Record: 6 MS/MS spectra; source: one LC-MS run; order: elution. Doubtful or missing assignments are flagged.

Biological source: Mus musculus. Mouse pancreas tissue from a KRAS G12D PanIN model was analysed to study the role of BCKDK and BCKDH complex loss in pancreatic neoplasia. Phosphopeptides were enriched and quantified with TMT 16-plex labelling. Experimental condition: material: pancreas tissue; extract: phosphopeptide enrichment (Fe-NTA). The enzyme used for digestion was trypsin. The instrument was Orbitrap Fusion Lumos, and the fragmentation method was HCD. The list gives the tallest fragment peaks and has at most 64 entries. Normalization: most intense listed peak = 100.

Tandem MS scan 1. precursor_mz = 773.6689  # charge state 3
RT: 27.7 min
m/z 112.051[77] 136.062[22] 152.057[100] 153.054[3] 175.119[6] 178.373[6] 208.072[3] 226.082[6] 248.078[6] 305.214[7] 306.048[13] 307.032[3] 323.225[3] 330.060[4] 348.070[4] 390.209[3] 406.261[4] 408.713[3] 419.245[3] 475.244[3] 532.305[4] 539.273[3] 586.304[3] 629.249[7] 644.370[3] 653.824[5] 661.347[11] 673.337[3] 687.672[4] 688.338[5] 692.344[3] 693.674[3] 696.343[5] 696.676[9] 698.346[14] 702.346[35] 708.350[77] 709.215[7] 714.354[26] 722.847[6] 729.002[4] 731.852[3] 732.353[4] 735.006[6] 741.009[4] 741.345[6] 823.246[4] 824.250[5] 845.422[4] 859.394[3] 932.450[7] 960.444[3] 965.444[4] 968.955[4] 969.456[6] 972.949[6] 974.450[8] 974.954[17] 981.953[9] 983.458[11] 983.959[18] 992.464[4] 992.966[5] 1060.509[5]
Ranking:
1. [TMTpro]-TGS[Phospho]ESS[Phospho]QTGASATSGRNTR - medium
2. [TMTpro]-TGSES[Phospho]S[Phospho]QTGASATSGRNTR - very low
3. [TMTpro]-TGS[Phospho]ES[Phospho]SQTGASATSGRNTR - very low
The site of the modification is ambiguous.
Neutral mass: 2317.985 Da
Peaks accounted for (first sequence):
y1+ 175.12
intact tag 305.21
y3+ 390.21
b1+ 406.26
y9++ 475.24
b3-H3PO4+ 532.31
y11++ 539.27
y5-NH3+ 586.30
y13++ 653.82
b4-H3PO4+ 661.35
y6-NH3+ 673.34
y14-H3PO4++ 688.34
y15-H3PO4++ 731.85
y15-H3PO4++ M+1 732.35
precursor-H3PO4+++ 741.01
precursor-H3PO4+++ M+1 741.35
y8-NH3+ 845.42
y9-NH3+ 932.45
y11-NH3+ 1060.51

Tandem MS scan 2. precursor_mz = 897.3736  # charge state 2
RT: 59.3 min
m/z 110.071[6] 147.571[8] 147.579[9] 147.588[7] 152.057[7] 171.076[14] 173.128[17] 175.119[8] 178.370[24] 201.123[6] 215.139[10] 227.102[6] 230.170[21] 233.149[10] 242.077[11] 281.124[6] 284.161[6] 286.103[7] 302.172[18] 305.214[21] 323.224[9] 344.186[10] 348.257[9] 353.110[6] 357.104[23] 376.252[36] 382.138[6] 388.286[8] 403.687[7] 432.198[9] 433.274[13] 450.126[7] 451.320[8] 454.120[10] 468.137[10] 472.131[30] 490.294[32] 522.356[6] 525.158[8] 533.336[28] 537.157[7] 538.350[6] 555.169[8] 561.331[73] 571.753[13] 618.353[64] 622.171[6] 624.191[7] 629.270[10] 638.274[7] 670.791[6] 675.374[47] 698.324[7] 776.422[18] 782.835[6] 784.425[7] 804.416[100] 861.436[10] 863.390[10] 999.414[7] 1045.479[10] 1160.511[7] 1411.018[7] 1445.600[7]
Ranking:
1. [TMTpro]-AGGAGGEGS[Phospho]DDDTSLT - fairly high
2. [TMTpro]-AGGAGGEGSDDDTS[Phospho]LT - very low
The site of the modification is ambiguous.
Error: +0.1 ppm
Matched intensity: 56%
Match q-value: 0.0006
Source protein: START domain-containing protein 10 (Stard10, Q9JMD3)
Neutral mass: 1792.733 Da
Peaks accounted for (first sequence):
internal-SL-CO 173.13
internal-SL 201.12
y2-H2O+ 215.14
y2+ 233.15
y3-H2O+ 302.17
intact tag 305.21
a1+ 348.26
b1+ 376.25
b2+ 433.27
b3+ 490.29
a4+ 533.34
b4+ 561.33
b5+ 618.35
b6+ 675.37
a7+ 776.42
b7+ 804.42
b8+ 861.44
b10-H3PO4+ 1045.48
b11-H3PO4+ 1160.51

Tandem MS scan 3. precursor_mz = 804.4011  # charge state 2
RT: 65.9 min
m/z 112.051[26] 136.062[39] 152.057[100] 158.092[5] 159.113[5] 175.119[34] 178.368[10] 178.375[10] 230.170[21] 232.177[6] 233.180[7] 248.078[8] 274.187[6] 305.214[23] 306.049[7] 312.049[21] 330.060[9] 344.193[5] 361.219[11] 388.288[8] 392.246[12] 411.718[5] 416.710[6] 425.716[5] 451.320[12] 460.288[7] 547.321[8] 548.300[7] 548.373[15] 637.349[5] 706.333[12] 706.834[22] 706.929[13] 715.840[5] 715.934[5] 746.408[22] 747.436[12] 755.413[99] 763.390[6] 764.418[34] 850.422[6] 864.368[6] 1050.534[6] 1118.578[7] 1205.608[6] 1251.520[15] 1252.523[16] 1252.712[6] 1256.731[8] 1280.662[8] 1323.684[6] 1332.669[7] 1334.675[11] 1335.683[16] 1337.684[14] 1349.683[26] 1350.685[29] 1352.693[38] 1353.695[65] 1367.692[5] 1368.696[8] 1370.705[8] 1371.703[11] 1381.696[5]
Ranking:
1. [TMTpro]-SGSTGS[Phospho]SLSVSVR - fairly high
Error: -0.7 ppm
Matched intensity: 25%
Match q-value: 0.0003
Source protein: Brefeldin A-inhibited guanine nucleotide-exchange protein 3 (Arfgef3, Q3UGY8)
Neutral mass: 1606.788 Da
Peaks accounted for:
y1-NH3+ 158.09
y1+ 175.12
y2+ 274.19
intact tag 305.21
y3-NH3+ 344.19
y3+ 361.22
b1+ 392.25
y4+ 460.29
y5+ 547.32
b4+ 637.35
y7+ 747.44
precursor-H3PO4++ 755.41
b6-H3PO4+ 763.39
b7-H3PO4+ 850.42
b9-H3PO4+ 1050.53
y12-H3PO4+ 1118.58

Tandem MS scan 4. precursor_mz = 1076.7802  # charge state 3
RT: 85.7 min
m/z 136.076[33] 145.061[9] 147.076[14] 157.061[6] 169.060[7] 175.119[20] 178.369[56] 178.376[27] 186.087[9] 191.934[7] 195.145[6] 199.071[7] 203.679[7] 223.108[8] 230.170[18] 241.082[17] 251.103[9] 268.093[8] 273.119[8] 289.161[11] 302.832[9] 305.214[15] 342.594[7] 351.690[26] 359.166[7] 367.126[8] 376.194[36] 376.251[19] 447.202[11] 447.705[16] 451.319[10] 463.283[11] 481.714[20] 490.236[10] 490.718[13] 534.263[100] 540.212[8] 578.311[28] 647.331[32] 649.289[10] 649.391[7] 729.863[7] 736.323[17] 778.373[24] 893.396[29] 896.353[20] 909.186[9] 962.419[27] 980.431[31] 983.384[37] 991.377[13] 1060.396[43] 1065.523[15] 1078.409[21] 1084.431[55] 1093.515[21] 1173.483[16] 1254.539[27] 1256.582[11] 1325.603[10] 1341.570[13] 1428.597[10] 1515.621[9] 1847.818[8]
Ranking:
1. [TMTpro]-ASDS[Phospho]MDSLYSGQSSSSGITSC[Carbamidomethyl]SDGTSNR - high
Error: -0.1 ppm
Matched intensity: 66%
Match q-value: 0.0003
Neutral mass: 3227.319 Da
Peaks accounted for:
imm. Y 136.08
internal-SG 145.06
y1+ 175.12
internal-GQ 186.09
internal-YS-CO 223.11
internal-YS 251.10
internal-SGQ 273.12
y2+ 289.16
intact tag 305.21
y3-NH3+ 359.17
y3+ 376.19
b1+ 376.25
b2+ 463.28
y5+ 534.26
b3+ 578.31
b4-H3PO4+ 647.33
y6+ 649.29
y7+ 736.32
b5-H3PO4+ 778.37
b6-H3PO4+ 893.40
y8+ 896.35
b7-H3PO4+ 980.43
y9+ 983.38
b6+ 991.38
b7-H2O+ 1060.40
b7+ 1078.41
y10+ 1084.43
b8-H3PO4+ 1093.52
b8-H2O+ 1173.48
y12+ 1254.54
b9-H3PO4+ 1256.58
y13+ 1341.57
y14+ 1428.60
y15+ 1515.62

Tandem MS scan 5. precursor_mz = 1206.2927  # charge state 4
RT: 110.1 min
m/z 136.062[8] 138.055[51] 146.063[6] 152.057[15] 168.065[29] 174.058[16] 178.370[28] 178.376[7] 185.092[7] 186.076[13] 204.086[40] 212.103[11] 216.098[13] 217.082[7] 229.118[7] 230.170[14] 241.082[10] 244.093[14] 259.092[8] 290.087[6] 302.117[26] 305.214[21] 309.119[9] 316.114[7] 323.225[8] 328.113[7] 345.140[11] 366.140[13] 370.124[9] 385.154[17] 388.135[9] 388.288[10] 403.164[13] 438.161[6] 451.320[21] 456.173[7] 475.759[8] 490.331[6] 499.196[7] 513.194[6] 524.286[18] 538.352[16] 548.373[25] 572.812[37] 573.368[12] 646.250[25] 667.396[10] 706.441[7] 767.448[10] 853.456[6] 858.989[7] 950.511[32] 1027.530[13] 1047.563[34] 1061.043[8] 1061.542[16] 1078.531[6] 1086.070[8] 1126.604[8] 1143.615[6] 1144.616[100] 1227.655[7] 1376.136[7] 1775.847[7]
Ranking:
1. [Acetyl]-MQTNEGEVEEESSSQVEQEDFVMEGHGK[TMTpro]T[Phospho]PPPGEESK[TMTpro] - medium
Neutral mass: 4821.142 Da
Peaks accounted for:
a1+ 146.06
b1+ 174.06
internal-TN 216.10
internal-ES 217.08
internal-EV 229.12
internal-EE-H2O 241.08
internal-NE 244.09
internal-EE 259.09
b2+ 302.12
intact tag 305.21
internal-EGE 316.11
internal-TNE 345.14
internal-EEE-H2O 370.12
b3-H2O+ 385.15
internal-EEE 388.14
b3+ 403.16
y1+ 451.32
y6++ 475.76
internal-GK[TMTpro] 490.33
b4-H2O+ 499.20
y7++ 524.29
y2+ 538.35
y8++ 572.81
b5+ 646.25
y3+ 667.40
y5+ 853.46
y11-H3PO4++ 858.99
y6+ 950.51
y7+ 1047.56
y15-H3PO4++ 1086.07
y8-H2O+ 1126.60
y8+ 1144.62
y9-H3PO4+ 1227.66

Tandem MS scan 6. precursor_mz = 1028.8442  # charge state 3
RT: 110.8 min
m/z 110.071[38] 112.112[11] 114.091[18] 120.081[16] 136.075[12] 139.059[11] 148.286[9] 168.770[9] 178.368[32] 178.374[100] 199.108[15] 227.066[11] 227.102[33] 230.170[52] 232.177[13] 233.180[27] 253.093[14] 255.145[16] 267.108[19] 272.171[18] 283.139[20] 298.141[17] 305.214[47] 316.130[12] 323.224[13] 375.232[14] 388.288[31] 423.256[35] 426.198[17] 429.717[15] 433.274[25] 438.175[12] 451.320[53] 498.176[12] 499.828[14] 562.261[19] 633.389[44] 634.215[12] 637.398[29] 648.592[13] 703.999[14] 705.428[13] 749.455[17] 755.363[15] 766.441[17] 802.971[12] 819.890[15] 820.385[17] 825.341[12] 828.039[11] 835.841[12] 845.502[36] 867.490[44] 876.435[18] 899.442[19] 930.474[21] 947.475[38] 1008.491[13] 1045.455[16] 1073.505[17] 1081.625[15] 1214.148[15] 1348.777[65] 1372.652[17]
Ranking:
1. [TMTpro]-QS[Phospho]STADAPEAQHEPGITITEWK[TMTpro] - low
2. [TMTpro]-QSS[Phospho]TADAPEAQHEPGITITEWK[TMTpro] - very low
3. [TMTpro]-QSST[Phospho]ADAPEAQHEPGITITEWK[TMTpro] - very low
The site of the modification is ambiguous.
Source protein: Phosphorylase b kinase regulatory subunit beta (Phkb, Q7TSH2)
Neutral mass: 3083.511 Da
Peaks accounted for (first sequence):
imm. H 110.07
internal-APE 298.14
intact tag 305.21
internal-PEAQ 426.20
b1+ 433.27
y1+ 451.32
y2+ 637.40
b12-H3PO4++ 755.36
y3+ 766.44
b13-H3PO4++ 819.89
b13-H3PO4++ M+1 820.39
y4+ 867.49
b6-H3PO4+ 876.44
b7-H3PO4+ 947.48
b7+ 1045.46
y6+ 1081.63
y9+ 1348.78
b11-H3PO4+ 1372.65